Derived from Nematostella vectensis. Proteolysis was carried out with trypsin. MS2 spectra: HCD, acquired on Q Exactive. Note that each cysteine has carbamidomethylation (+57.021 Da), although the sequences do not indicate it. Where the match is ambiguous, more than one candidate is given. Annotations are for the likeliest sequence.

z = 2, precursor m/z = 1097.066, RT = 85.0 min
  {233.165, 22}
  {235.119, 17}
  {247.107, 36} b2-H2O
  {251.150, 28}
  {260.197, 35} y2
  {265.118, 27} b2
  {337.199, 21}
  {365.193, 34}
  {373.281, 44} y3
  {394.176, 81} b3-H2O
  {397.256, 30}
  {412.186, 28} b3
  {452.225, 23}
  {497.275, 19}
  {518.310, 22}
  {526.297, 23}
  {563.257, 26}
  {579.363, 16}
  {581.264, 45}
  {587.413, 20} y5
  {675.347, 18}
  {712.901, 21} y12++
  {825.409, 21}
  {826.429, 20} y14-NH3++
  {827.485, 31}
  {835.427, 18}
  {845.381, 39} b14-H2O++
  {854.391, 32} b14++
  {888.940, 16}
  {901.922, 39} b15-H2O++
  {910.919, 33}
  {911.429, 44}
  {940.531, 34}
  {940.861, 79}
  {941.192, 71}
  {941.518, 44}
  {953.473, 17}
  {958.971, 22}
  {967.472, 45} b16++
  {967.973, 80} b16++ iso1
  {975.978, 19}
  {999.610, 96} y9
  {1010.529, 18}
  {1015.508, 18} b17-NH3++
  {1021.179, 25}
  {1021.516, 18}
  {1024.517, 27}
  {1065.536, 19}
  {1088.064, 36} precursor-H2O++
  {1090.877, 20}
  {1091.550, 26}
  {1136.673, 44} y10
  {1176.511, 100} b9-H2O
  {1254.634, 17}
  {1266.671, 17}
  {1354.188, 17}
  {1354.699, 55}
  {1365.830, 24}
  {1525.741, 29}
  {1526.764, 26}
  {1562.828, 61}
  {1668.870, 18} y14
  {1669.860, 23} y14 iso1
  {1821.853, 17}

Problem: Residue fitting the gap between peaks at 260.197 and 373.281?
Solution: The gap comes to 113.084. The residue that fits is leucine or isoleucine (L/I), residue mass 113.084.

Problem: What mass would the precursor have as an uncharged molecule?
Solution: Result 2192.117 Da; calc: (m/z − 1.00728) × 2.

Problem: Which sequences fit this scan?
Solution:
* YTFIEDCKHPESVTILIK (prob. 99%)

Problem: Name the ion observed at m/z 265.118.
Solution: m/z 265.118, ion b2, the first 2 residues (YT), charge 1+.

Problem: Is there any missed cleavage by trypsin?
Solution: After K8; 1 in total.

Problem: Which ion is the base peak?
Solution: m/z 1176.511 is labelled b9-H2O, which refers to the first 9 residues (YTFIEDCKH), charge 1+ after loss of water.